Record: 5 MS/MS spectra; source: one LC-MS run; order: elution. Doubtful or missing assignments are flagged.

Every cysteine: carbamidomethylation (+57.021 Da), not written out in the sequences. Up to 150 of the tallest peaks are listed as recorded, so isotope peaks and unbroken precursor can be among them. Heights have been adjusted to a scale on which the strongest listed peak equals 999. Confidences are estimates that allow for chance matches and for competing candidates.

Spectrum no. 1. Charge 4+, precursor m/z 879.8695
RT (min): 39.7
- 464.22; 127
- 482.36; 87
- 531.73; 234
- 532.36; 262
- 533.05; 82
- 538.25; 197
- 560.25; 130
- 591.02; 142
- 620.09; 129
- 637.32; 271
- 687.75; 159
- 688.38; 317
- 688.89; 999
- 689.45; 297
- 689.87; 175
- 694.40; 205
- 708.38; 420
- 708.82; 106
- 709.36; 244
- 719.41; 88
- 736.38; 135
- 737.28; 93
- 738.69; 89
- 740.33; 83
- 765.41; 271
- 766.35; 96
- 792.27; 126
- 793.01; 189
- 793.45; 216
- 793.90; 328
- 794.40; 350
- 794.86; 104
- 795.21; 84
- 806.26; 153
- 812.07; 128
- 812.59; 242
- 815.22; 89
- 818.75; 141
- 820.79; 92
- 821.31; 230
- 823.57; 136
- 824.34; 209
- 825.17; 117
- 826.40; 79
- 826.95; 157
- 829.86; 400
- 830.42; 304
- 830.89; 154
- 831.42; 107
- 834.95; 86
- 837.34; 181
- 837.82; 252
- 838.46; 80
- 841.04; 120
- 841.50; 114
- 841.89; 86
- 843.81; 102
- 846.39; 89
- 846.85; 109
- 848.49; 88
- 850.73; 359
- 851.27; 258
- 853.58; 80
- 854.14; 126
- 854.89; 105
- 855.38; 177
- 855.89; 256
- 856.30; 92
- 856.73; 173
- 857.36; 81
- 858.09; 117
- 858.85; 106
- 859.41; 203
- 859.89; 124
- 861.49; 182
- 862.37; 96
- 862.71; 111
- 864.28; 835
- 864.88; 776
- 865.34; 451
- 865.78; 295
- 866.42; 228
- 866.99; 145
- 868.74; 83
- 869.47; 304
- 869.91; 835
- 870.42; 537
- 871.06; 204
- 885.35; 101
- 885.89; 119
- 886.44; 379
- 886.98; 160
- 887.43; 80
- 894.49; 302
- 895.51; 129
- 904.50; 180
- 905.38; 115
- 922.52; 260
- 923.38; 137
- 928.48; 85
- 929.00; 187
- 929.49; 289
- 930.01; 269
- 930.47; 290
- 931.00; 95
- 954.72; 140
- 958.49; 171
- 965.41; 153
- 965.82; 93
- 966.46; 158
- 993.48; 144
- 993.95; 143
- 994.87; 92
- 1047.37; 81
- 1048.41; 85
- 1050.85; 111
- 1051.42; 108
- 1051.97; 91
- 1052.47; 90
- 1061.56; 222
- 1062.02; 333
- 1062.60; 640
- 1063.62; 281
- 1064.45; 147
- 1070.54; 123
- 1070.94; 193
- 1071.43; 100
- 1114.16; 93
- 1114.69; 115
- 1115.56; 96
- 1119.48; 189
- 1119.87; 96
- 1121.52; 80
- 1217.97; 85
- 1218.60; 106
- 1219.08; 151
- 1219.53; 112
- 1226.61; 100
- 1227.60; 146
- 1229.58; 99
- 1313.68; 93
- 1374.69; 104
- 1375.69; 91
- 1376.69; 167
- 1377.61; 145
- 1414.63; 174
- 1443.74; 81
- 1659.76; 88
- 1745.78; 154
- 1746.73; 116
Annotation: {"829.86": "b15^2", "861.49": "b7", "862.37": "b7 13C", "1121.52": "b22^2"}
Top hit: LSEDEWTSQAHPGYGAGTGLLAWMECCCVSSG
Certainty: 0.55
Other possibilities: another sequence or form (0.45)
Measured neutral mass: 3515.449 Da

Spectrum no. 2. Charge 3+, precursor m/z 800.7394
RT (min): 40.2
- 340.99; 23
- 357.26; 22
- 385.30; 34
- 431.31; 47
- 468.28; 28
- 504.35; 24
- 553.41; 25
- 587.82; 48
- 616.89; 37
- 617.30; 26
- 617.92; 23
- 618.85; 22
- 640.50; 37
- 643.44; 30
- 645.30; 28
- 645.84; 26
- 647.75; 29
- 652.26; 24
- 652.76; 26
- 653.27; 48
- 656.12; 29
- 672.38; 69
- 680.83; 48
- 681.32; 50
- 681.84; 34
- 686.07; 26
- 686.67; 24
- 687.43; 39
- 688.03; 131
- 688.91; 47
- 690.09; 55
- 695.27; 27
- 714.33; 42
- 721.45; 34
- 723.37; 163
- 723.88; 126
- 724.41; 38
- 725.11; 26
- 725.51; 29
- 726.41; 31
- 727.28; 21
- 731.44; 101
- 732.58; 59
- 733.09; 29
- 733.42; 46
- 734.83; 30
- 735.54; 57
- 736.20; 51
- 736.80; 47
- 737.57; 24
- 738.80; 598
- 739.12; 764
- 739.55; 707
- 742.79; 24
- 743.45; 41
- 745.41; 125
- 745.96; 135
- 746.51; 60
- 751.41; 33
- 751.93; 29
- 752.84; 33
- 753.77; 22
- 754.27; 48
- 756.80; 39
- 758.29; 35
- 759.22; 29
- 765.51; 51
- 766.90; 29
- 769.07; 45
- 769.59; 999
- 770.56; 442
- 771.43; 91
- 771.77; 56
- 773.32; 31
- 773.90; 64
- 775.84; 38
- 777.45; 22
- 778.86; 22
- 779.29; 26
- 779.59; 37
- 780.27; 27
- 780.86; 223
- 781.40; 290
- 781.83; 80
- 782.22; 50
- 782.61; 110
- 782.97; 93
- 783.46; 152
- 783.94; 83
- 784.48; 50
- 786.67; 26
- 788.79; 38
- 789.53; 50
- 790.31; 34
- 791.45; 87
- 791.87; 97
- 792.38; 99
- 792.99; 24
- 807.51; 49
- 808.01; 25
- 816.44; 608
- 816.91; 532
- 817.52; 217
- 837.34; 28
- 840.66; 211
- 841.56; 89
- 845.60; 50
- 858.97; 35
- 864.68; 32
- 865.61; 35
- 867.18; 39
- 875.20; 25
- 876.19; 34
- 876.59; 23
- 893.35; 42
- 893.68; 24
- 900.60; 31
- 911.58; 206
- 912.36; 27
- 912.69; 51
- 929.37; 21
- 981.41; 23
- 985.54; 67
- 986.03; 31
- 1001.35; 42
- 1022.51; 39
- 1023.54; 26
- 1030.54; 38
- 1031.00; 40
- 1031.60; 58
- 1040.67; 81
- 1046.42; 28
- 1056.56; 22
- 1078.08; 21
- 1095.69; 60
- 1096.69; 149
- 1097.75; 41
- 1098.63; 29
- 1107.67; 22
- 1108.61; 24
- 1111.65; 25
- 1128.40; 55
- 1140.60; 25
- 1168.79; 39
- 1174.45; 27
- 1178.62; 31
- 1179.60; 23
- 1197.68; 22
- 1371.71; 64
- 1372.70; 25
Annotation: {"769.59": "y8", "739.12": "y23^3", "816.44": "b17^2", "770.56": "y8 13C", "780.86": "b16^2", "840.66": "y9", "911.58": "y10", "745.41": "b15^2", "841.56": "y9 13C", "1040.67": "y11", "431.31": "y4", "1022.51": "b10", "1168.79": "y13", "1023.54": "b10 13C", "1111.65": "y12"}
Top hit: ADPGPPDEKDPLGAEAAPGALGQVK
Certainty: 0.99
Calculated monoisotopic mass: 2399.1969 Da; Mass error: -0.2 ppm; Intensity explained: 33%; Cleavages seen: 9 of 24; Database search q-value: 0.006; Protein's organism: Homo sapiens; Measured neutral mass: 2399.196 Da; Cleavage: one end was not made by the enzyme

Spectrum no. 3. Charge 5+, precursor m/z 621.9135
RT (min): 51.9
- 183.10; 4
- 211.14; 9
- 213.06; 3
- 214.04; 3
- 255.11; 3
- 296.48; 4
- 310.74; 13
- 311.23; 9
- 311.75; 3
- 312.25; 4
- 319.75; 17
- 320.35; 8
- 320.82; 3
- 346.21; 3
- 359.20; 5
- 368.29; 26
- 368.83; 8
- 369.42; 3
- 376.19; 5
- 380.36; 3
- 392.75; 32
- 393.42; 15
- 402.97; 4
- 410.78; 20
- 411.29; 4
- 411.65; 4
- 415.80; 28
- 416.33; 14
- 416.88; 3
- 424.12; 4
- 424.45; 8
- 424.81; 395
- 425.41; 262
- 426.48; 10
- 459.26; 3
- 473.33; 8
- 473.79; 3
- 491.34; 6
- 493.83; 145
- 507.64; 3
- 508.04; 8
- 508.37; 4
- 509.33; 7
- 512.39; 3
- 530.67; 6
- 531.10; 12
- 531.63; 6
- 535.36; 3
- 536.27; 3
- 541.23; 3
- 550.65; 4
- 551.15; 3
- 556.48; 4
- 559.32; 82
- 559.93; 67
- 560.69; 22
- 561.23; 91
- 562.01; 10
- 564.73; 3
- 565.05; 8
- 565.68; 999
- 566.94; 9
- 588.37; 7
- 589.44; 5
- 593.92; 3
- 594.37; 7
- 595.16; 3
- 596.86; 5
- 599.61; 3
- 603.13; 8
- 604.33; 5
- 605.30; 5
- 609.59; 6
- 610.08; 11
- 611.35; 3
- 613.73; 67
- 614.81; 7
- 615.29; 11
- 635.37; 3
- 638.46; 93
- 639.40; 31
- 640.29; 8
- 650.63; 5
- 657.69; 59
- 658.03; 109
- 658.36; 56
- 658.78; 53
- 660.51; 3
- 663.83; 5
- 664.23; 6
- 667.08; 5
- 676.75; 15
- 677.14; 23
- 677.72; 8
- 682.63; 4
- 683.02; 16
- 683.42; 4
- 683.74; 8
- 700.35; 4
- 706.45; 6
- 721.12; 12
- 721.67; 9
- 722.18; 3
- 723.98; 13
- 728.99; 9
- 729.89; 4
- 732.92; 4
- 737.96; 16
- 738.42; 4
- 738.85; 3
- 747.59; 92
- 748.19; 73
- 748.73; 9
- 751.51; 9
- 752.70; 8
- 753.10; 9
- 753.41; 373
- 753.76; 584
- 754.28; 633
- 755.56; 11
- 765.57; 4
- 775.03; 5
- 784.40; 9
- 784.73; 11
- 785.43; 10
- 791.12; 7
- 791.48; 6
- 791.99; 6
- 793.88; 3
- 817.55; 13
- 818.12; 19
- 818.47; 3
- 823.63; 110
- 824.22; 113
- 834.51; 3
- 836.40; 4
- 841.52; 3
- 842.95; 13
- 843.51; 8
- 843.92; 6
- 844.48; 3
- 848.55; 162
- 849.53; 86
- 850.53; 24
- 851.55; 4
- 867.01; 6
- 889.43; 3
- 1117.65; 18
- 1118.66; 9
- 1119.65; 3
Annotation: {"753.76": "y19^3", "424.81": "b8^2", "425.41": "y3", "848.55": "b8", "824.22": "b15-18^2", "823.63": "y21^3", "638.46": "b6", "747.59": "y19-18^3", "849.53": "b8 13C", "559.32": "b11^2", "392.75": "y6^2", "639.40": "b6 13C", "368.29": "b7^2", "426.48": "y3 13C"}
Top hit: GRPPTEPLPDGWIM[+15.9949]TFH[+15.9949]NSGVPVYLHR
Certainty: 0.20
Other possibilities: GRPPTEPLPDGW[+15.9949]IM[+15.9949]TFHNSGVPVYLHR (0.15); another sequence or form (0.65)
Measured neutral mass: 3104.531 Da

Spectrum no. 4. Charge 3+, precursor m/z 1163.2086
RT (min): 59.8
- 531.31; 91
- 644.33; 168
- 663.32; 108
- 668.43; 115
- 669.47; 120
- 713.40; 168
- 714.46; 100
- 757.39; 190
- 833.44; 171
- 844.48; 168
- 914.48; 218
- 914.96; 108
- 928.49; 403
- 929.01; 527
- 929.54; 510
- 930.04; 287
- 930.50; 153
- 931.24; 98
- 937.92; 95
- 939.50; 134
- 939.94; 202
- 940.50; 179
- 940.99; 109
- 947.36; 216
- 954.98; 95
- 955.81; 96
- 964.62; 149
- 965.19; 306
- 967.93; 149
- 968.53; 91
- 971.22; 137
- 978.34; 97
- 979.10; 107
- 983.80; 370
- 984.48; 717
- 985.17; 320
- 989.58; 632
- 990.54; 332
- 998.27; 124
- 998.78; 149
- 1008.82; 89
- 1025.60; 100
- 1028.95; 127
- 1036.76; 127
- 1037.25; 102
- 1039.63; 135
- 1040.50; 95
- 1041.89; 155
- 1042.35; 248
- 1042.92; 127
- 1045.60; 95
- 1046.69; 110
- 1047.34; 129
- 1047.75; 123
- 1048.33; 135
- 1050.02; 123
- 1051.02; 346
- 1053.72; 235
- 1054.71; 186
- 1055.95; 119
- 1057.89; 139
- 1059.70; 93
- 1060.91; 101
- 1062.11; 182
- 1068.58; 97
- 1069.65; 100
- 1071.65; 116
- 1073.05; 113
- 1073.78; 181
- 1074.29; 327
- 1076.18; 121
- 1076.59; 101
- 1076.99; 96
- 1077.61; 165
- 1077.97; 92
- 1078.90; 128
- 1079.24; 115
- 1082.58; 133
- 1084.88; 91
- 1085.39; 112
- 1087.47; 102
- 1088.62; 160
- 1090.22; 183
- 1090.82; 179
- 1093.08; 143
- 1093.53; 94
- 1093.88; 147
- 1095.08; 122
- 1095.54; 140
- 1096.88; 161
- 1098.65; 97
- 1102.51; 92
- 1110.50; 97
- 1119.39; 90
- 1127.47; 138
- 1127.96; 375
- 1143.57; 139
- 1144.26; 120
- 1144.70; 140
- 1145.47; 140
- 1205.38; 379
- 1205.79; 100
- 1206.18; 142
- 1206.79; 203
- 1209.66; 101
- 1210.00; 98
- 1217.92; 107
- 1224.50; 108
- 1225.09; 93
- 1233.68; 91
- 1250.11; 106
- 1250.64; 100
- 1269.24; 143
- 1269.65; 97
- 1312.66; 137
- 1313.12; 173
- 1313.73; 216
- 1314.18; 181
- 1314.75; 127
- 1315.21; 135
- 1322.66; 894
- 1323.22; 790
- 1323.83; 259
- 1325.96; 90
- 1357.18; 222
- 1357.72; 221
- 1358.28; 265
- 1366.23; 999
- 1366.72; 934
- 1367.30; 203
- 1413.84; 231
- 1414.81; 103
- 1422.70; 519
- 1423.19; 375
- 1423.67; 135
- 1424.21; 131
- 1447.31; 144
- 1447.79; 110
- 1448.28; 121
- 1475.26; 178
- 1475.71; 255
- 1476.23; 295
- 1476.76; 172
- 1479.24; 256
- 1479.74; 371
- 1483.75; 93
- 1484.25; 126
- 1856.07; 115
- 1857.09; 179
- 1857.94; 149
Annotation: {"1366.23": "y29^2", "1322.66": "y28^2", "989.58": "y11", "1422.70": "y30^2", "990.54": "y11 13C", "1479.24": "y31^2", "757.39": "b7", "940.50": "b18^2", "833.44": "y9", "644.33": "b6", "844.48": "b8", "1127.47": "b11", "663.32": "y7", "1224.50": "y26^2", "1250.11": "b25^2", "1045.60": "y22^2", "531.31": "b5 or y5-18"}
Top hit: AECGLLLSPVSGDVH[+15.9949]ACPFGGSVGDGVGIGGESADK
Certainty: 0.25
Other possibilities: AECGLLLSPVSGDVHACP[+15.9949]FGGSVGDGVGIGGESADK (0.05); another sequence or form (0.70)
Measured neutral mass: 3486.604 Da

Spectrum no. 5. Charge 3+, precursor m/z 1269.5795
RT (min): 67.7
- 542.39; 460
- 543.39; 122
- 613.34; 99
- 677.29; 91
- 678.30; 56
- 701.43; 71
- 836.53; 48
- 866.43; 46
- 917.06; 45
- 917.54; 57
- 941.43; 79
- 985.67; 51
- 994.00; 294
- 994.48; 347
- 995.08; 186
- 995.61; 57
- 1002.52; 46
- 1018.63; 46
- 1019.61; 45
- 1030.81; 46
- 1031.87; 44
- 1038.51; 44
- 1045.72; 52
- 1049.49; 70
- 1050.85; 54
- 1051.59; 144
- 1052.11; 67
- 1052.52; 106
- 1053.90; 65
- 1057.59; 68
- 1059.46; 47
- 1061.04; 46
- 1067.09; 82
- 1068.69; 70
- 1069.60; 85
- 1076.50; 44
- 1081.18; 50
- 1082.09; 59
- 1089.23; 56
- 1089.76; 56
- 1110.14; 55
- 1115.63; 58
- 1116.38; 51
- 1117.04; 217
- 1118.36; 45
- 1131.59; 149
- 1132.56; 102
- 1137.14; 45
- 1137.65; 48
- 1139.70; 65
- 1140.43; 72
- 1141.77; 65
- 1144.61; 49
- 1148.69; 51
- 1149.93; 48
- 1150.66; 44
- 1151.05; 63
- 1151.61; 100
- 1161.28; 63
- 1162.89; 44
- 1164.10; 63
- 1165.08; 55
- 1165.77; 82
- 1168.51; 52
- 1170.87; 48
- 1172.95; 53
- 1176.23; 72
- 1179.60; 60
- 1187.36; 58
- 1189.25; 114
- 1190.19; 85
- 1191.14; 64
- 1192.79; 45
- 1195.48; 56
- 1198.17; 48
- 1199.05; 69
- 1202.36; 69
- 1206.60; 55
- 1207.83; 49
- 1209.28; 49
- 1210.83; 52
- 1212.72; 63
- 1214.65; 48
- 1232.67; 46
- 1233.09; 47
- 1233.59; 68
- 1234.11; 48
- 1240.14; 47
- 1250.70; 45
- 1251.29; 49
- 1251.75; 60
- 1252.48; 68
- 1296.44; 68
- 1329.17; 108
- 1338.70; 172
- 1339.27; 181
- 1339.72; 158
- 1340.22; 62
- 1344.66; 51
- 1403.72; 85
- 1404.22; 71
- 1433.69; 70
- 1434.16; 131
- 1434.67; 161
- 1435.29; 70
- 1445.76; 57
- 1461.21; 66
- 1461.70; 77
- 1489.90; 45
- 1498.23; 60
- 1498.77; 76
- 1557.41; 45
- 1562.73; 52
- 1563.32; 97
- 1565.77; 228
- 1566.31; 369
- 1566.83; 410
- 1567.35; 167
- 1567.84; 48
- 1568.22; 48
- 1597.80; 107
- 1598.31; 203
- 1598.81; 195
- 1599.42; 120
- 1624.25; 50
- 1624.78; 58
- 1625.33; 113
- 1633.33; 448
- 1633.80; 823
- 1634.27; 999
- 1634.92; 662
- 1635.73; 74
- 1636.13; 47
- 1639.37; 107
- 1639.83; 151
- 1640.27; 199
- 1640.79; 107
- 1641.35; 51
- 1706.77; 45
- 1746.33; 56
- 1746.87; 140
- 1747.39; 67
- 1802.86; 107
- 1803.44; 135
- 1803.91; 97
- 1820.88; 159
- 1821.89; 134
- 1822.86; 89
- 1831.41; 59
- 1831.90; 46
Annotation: {"542.39": "y6", "1633.33": "b32^2", "994.48": "y21^2", "1565.77": "y32^2", "1338.70": "y28^2", "1820.88": "b17", "1131.59": "b10", "1051.59": "y22^2", "1821.89": "b17 13C", "543.39": "y6 13C", "1189.25": "y25^2", "1597.80": "b31^2", "1639.37": "y33^2", "1132.56": "b10 13C", "1151.61": "y13", "613.34": "y7", "677.29": "b6", "1433.69": "b27^2", "1115.63": "y24^2", "1002.52": "b9", "1232.67": "y26^2", "917.06": "y19^2"}
Top hit: SAELEFPLDEPDSM[+15.9949]GADPGPPDEKDPLGAEAAPGALGQ
Certainty: 0.85
Other possibilities: another sequence or form (0.15)
Calculated monoisotopic mass: 3805.7153 Da; Mass error: +0.4 ppm; Intensity explained: 21%; Cleavages seen: 14 of 37; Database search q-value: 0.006; Protein's organism: Homo sapiens; Measured neutral mass: 3805.717 Da; Cleavage: one end was not made by the enzyme

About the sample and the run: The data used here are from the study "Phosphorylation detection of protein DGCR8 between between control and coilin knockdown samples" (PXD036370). The origin of the sample is Homo sapiens. The study identifies and quantifies phosphorylated peptides of the protein DGCR8 in control cells and in cells with coilin knocked down. DGCR8 was isolated as a band on an SDS-PAGE gel, digested in the gel and analysed by LC-MS/MS. There is one run per condition. Recorded for this sample: material: DGCR8 protein gel band; genotype: coilin knockdown; extract: in-gel tryptic digest. The proteins were cleaved with trypsin. Acquisition details: instrument Orbitrap Fusion, fragmentation CID. Fragment masses are of low resolution, good to about 0.5 m/z.